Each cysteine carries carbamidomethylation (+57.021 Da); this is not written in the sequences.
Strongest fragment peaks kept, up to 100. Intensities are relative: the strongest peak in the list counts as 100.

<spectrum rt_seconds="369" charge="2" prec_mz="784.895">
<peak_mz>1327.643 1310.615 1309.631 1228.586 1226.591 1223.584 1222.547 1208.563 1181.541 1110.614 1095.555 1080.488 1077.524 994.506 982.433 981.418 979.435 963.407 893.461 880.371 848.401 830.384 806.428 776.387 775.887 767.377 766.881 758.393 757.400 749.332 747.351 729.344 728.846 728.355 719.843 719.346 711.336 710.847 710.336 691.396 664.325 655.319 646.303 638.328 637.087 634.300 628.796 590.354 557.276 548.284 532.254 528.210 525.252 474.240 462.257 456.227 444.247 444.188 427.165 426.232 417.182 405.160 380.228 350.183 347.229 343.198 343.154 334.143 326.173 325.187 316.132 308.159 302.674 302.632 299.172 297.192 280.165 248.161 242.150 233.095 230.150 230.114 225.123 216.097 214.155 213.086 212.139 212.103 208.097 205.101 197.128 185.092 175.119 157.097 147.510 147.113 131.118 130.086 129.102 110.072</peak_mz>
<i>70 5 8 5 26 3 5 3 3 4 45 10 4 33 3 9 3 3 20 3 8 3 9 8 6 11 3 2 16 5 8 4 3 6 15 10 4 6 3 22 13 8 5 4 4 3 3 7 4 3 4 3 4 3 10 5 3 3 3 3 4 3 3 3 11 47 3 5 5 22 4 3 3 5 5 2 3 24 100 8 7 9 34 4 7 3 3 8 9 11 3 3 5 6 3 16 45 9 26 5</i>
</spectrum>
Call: IQTMTTSDTKDVTK
Reliability: confident, 99%
Lower-ranked matches: n/a
PTMs: none | Share of listed intensity explained: 71% | Cleavages seen: 13 of 13 | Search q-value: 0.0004 | Precursor neutral mass: 1567.775 Da
Assignments: {"129.102": "y(1)-H2O", "130.086": "y(1)-NH3", "147.113": "y(1)", "205.101": "internal-TM-CO", "212.103": "internal-QT-H2O", "214.155": "a(2)", "225.123": "b(2)-NH3", "230.114": "internal-QT", "230.150": "y(2)-H2O", "233.095": "internal-TM", "242.150": "b(2)", "248.161": "y(2)", "316.132": "internal-TMT-H2O", "325.187": "b(3)-H2O", "326.173": "b(3)-NH3", "334.143": "internal-TMT", "343.198": "b(3)", "347.229": "y(3)", "405.160": "internal-TTSD", "444.247": "y(4)-H2O", "456.227": "b(4)-H2O", "462.257": "y(4)", "474.240": "b(4)", "548.284": "y(10) 2+", "557.276": "b(5)-H2O", "590.354": "y(5)", "655.319": "y(12)-H2O 2+", "664.325": "y(12) 2+", "691.396": "y(6)", "719.346": "y(13)-H2O 2+", "719.843": "y(13)-NH3 2+", "728.355": "y(13) 2+", "775.887": "p-H2O 2+", "776.387": "p-NH3 2+", "806.428": "y(7)", "893.461": "y(8)", "979.435": "b(9)", "994.506": "y(9)", "1095.555": "y(10)", "1226.591": "y(11)", "1309.631": "y(12)-H2O", "1310.615": "y(12)-NH3", "1327.643": "y(12)"}

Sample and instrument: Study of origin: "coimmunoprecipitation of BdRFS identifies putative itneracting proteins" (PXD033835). organism=Brachypodium distachyon. Experimental condition: material: leaf; health: healthy; extract: co-immunoprecipitation eluate, in-gel trypsin digest. Proteins were cut into peptides with trypsin. How were the spectra acquired? On Q Exactive HF, using HCD.